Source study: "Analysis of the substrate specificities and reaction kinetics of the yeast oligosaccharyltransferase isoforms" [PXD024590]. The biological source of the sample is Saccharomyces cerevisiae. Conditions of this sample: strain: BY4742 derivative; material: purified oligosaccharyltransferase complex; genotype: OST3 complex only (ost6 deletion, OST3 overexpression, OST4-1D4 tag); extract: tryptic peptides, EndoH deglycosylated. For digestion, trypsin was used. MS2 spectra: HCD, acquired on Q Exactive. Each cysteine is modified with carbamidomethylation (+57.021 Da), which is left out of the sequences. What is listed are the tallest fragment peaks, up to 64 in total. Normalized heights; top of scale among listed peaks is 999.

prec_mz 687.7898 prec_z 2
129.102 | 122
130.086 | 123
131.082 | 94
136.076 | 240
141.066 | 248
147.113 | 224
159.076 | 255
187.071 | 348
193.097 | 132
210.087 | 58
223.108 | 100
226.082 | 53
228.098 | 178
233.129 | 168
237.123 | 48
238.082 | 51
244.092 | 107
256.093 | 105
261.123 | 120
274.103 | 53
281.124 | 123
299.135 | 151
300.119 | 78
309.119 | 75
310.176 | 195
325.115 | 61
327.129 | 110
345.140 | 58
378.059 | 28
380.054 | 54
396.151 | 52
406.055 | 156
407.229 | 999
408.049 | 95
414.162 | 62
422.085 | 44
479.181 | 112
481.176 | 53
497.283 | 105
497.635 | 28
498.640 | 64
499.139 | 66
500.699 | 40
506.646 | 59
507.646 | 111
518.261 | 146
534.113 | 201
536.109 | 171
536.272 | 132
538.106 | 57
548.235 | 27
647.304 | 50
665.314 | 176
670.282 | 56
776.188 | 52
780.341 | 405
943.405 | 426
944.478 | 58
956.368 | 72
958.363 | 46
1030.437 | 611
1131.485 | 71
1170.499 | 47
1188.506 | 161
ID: ADGTSYDEEPYK (secure, 99%)
Modified residues: none | Monoisotopic mass: 1373.5623 Da | Matched intensity: 63% | Cleavages seen: 10 of 11 | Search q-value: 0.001 | Protein: Dolichyl-diphosphooligosaccharide--protein glycosyltransferase subunit WBP1 (WBP1, P33767) | Protein positions: 274-285 | Organism: Saccharomyces cerevisiae | Measured neutral mass: 1373.565 Da | Specificity: one end was not made by the enzyme | Order not fixed by the main ion series: A1-D2
Explained peaks: 147.113 is y1, 310.176 is y2, 407.229 is y3, 536.272 is y4, 665.314 is y5, 780.341 is y6, 943.405 is y7, 1030.437 is y8, 1131.485 is y9, 1188.506 is y10, 187.071 is b2, 244.092 is b3, 345.140 is b4, 129.102 is y1-H2O, 130.086 is y1-NH3, 518.261 is y4-H2O, 647.304 is y5-H2O, 1170.499 is y10-H2O, 226.082 is b3-H2O, 327.129 is b4-H2O, 414.162 is b5-H2O, 159.076 is a2, 233.129 is internal PY-CO, 256.093 is internal DGT-H2O, 261.123 is internal PY, 274.103 is internal DGT, 136.076 is immonium Y